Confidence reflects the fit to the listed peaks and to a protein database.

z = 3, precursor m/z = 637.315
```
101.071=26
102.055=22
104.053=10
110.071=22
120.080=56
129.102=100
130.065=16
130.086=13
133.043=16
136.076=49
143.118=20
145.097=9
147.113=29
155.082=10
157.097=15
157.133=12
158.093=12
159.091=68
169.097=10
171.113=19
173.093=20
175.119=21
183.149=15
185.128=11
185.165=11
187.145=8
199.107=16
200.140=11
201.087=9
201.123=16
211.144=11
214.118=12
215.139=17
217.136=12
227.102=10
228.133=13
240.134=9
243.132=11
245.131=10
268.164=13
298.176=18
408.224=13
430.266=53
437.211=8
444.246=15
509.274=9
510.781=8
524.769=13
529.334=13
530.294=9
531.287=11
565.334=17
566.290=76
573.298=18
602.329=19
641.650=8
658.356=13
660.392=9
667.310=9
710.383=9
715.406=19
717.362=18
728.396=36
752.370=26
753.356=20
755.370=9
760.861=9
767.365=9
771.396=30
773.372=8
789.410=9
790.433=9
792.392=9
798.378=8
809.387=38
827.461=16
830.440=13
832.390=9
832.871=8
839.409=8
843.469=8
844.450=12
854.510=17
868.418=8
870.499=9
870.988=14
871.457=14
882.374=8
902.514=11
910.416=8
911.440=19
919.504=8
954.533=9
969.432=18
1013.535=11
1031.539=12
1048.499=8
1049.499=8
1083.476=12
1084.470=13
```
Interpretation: TPVPGLYVNC(cam)GWGTGGFK - almost certain, 99%
Mods: carbamidomethylation on C10
Theoretical neutral mass: 1908.9193 Da
Explained intensity: 42%
Precursor neutral mass: 1908.923 Da
Identified fragments: {"120.08": "Imm-F", "129.10": "y1-H2O+", "130.09": "y1-NH3+", "133.04": "Imm-C(cam)", "136.08": "Imm-Y", "147.11": "y1+", "159.09": "Imm-W", "171.11": "a2+", "199.11": "b2+", "268.16": "internal PGL", "298.18": "b3+", "408.22": "y4+", "509.27": "y5+", "530.29": "internal PGLYV", "565.33": "b6+", "566.29": "y6+", "710.38": "b7-H2O+", "728.40": "b7+", "752.37": "y7+", "798.38": "y15-NH3++", "809.39": "y8+", "827.46": "b8+", "969.43": "y9+", "1083.48": "y10+", "1084.47": "y10+ iso1"}

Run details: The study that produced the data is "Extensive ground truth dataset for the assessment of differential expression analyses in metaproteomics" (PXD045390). The digesting enzyme was trypsin. The spectra come from Orbitrap Exploris 480, and fragmentation was by HCD.